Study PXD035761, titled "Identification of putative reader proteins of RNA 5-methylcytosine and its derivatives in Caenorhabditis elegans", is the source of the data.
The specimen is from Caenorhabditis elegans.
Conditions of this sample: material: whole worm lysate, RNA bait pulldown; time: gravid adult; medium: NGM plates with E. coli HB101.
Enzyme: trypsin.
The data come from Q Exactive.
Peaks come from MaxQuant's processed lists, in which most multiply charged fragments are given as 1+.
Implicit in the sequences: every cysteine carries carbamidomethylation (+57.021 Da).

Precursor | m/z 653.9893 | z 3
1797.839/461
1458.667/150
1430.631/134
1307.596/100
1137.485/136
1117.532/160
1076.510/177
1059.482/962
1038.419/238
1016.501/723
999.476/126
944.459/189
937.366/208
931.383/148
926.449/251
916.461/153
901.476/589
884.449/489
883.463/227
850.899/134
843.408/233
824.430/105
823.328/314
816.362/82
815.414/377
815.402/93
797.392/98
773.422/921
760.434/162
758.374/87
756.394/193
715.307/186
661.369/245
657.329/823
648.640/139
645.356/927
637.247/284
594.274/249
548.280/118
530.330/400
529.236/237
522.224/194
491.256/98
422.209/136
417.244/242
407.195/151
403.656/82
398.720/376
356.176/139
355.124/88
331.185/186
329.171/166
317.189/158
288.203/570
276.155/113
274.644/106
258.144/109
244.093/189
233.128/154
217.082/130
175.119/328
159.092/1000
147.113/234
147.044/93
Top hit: KREGADWTDQQDLELR (0.99)
Modified residues: none
Precursor mass error: +0.7 ppm
Explained intensity: 63%
Cleavages seen: 10 of 15
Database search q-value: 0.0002
Protein match: Probable methylcrotonoyl-CoA carboxylase beta chain, mitochondrial (mccc-2, P34385)
Neutral mass: 1958.946 Da
Fragment ions: y1+ 175.119, y2+ 288.203, y3+ 417.244, y4+ 530.330, y5+ 645.356, y6+ 773.422, y7+ 901.476, y8+ 1016.501, b6+ 657.329, b6++ 329.171, b7+ 843.408, b7++ 422.209, b8+ 944.459, b9+ 1059.482, b10++ 594.274, b12+ 1430.631, y6-NH3+ 756.394, y7-H2O+ 883.463, y7-NH3+ 884.449, y8-NH3+ 999.476, b8-H2O+ 926.449, a7+ 815.414, a8+ 916.461, internal TD 217.082, internal DQ 244.093, imm. W 159.092